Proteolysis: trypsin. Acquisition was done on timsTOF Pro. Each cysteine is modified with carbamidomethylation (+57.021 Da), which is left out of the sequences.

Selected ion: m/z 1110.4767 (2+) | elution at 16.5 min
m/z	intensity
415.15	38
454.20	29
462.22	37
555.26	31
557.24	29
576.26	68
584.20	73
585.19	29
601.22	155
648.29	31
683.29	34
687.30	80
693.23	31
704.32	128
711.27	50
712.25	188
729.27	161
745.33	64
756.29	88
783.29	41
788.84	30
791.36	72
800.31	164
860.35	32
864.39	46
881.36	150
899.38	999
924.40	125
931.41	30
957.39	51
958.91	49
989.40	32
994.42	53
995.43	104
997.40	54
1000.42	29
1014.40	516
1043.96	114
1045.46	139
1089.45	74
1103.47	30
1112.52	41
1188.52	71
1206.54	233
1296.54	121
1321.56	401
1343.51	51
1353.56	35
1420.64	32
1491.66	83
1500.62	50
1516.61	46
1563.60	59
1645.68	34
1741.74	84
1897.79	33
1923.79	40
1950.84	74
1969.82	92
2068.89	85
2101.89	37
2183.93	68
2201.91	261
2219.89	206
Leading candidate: GGDNAGEGAAVDPNAGYGANTGAVD [99%]
Chemical formula: C89H134N28O39
Monoisotopic mass: 2218.9363 Da
Cleavages seen: 12 of 24
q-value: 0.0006
Measured neutral mass: 2218.939 Da
Assigned peaks:
415.15	38	b5
454.20	29	unassigned
462.22	37	y5
555.26	31	unassigned
557.24	29	unassigned
576.26	68	y6
584.20	73	b7-NH3
585.19	29	unassigned
601.22	155	b7
648.29	31	unassigned
683.29	34	unassigned
687.30	80	y8-NH3
693.23	31	unassigned
704.32	128	y8
711.27	50	b9-H2O
712.25	188	b9-NH3
729.27	161	b9
745.33	64	unassigned
756.29	88	unassigned
783.29	41	b10-NH3
788.84	30	unassigned
791.36	72	unassigned
800.31	164	b10
860.35	32	unassigned
864.39	46	unassigned
881.36	150	b11-H2O
899.38	999	b11
924.40	125	y10
931.41	30	unassigned
957.39	51	unassigned
958.91	49	unassigned
989.40	32	unassigned
994.42	53	unassigned
995.43	104	y11
997.40	54	b12-NH3
1000.42	29	unassigned
1014.40	516	b12
1043.96	114	unassigned
1045.46	139	unassigned
1089.45	74	unassigned
1103.47	30	unassigned
1112.52	41	unassigned
1188.52	71	y13-H2O
1206.54	233	y13
1296.54	121	b15
1321.56	401	y14
1343.51	51	unassigned
1353.56	35	b16
1420.64	32	y15
1491.66	83	y16
1500.62	50	unassigned
1516.61	46	b17
1563.60	59	unassigned
1645.68	34	unassigned
1741.74	84	unassigned
1897.79	33	unassigned
1923.79	40	unassigned
1950.84	74	unassigned
1969.82	92	b23-H2O
2068.89	85	b24-H2O
2101.89	37	unassigned
2183.93	68	unassigned
2201.91	261	unassigned
2219.89	206	unassigned